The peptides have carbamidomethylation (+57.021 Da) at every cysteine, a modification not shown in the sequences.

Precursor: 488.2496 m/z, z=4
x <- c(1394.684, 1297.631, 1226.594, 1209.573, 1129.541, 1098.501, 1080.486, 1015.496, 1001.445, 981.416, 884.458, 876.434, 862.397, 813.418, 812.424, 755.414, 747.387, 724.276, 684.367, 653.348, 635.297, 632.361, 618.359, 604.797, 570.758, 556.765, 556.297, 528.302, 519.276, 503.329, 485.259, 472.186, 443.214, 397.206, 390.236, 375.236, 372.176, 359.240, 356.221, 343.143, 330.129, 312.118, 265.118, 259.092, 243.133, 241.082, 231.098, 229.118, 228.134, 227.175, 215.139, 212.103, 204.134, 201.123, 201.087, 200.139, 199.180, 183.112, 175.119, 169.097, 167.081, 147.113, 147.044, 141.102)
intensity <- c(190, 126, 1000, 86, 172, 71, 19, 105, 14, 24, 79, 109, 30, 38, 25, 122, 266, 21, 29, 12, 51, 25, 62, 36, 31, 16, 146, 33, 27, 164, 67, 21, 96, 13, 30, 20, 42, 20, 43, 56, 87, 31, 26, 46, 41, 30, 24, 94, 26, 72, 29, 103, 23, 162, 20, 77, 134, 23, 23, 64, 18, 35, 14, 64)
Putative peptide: IIEEAPAPNMEHDTRVK
Match confidence: 99%
Molecular formula: C83H136N24O28S
Precursor error: +0.8 ppm
Intensity explained: 72%
Bonds covered: 13 of 16
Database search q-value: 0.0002
Species: Caenorhabditis elegans
Neutral mass: 1948.969 Da
Peak identities: 141.102 (AP-CO internal); 147.113 (y1+); 169.097 (AP internal); 199.180 (a2+); 201.087 (EA internal); 212.103 (PN internal); 215.139 (IE-CO internal); 227.175 (b2+); 231.098 (EE-CO internal); 241.082 (EE-H2O internal); 243.133 (IE internal); 259.092 (EE internal); 312.118 (EEA-H2O internal); 330.129 (EEA internal); 343.143 (PNM internal); 356.221 (b3+); 372.176 (IEE internal); 443.214 (IEEA internal); 472.186 (PNME internal); 485.259 (b4+); 503.329 (y4+); 528.302 (a5+); 556.297 (b5+); 556.765 (y9-NH3++); 604.797 (y10-H2O++); 618.359 (y5+); 653.348 (b6+); 755.414 (y6+); 884.458 (y7+); 1015.496 (y8+); 1129.541 (y9+); 1209.573 (y10-NH3+); 1226.594 (y10+); 1297.631 (y11+); 1394.684 (y12+)

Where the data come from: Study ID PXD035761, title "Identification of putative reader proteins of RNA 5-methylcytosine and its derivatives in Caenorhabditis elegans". The sample analysed here came from Caenorhabditis elegans. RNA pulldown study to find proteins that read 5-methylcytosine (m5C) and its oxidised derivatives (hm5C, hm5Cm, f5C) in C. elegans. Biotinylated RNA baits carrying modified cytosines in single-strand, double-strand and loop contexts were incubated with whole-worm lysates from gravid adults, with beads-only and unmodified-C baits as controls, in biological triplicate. Experimental condition: material: whole worm lysate, RNA bait pulldown; time: gravid adult; medium: NGM plates with E. coli HB101. The proteins underwent trypsin digestion. The data come from Q Exactive. Note that fragments of known charge are reported as if singly charged.